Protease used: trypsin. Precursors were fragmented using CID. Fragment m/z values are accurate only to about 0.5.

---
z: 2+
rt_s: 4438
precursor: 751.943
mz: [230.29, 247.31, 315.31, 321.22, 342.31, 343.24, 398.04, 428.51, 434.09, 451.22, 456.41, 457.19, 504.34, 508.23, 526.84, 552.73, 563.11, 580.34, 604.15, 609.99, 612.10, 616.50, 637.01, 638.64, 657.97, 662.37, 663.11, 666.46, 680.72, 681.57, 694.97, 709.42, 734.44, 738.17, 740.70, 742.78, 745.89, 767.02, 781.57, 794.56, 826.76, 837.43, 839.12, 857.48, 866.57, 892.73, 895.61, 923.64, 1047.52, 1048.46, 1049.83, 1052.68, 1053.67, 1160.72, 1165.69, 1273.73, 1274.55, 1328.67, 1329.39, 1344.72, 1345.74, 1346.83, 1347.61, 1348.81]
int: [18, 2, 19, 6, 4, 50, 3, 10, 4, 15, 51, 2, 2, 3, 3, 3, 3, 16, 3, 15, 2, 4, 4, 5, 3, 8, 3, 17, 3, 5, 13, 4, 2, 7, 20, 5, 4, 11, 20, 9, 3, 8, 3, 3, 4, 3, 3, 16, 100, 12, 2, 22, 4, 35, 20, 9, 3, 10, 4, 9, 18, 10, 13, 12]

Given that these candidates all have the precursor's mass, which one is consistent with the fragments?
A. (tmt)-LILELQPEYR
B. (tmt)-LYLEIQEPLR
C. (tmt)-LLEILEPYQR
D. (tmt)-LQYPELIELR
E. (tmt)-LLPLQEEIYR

Choice E, (tmt)-LLPLQEEIYR.

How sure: secure, 99%
Fragment assignments: 451.22 y3+, 580.34 y4+, 709.42 y5+, 837.43 y6+, 1047.52 y8+, 1160.72 y9+, 343.24 b1+, 456.41 b2+, 666.46 b4+, 794.56 b5+, 923.64 b6+, 1052.68 b7+, 1165.69 b8+, 1328.67 b9+, 321.22 y2-NH3+, 315.31 a1+, 895.61 a6+, 1048.46 y8+ M+1, 1053.67 b7+ M+1